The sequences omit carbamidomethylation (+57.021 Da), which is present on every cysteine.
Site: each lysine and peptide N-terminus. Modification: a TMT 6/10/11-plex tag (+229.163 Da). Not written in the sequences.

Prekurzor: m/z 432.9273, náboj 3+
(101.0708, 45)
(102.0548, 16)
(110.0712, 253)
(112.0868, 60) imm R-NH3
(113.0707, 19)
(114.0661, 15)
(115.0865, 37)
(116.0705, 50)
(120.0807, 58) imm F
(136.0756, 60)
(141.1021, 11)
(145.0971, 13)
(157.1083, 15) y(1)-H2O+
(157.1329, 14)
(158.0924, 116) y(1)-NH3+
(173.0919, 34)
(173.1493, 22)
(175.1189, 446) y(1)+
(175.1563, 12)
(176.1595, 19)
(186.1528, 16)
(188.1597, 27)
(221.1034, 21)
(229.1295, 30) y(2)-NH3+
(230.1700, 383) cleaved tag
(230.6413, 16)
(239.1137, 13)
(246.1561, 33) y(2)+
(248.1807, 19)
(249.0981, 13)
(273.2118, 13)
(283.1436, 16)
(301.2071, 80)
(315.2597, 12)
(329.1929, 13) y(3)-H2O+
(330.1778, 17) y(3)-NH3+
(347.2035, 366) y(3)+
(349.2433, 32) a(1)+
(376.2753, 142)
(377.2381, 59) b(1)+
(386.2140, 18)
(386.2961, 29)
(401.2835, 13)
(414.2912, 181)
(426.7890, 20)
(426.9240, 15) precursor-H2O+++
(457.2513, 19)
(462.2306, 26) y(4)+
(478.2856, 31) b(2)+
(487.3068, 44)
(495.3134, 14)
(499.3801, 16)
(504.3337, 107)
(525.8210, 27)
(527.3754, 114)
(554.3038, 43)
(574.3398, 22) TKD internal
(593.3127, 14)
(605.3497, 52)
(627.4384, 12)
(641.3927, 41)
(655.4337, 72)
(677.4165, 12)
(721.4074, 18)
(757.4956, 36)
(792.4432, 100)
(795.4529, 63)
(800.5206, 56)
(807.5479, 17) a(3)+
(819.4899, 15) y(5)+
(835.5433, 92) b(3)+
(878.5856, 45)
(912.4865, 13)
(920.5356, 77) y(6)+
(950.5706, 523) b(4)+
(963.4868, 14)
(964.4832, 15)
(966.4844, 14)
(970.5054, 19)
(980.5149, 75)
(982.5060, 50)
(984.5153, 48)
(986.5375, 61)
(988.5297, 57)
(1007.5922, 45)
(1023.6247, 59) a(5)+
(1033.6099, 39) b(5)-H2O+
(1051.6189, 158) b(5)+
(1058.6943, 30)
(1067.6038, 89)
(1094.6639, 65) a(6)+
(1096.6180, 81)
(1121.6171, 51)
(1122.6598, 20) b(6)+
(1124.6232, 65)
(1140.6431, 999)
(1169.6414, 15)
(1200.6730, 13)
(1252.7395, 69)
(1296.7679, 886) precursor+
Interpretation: FTKDTAR
Chance of being right: 0.99
Alternative assignments: none in contention
Mods: only the fixed ones
Precursor error: -0.2 ppm
Explained intensity: 48%
Backbone bonds with an ion: 6 of 6
Taxon: Homo sapiens
Neutral mass: 1295.760 Da
Residues the ladder does not order: none

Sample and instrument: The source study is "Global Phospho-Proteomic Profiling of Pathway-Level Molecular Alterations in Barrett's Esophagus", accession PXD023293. The biological material was derived from Homo sapiens. Experimental condition: material: esophageal biopsy; multiplexed: Barrett's esophagus, paired adjacent normal and non-Barrett's control biopsies. Peptides were generated by digestion with trypsin. For these measurements the instrument was Q Exactive HF-X. Charge deconvolution was applied to those fragments whose charge was readable.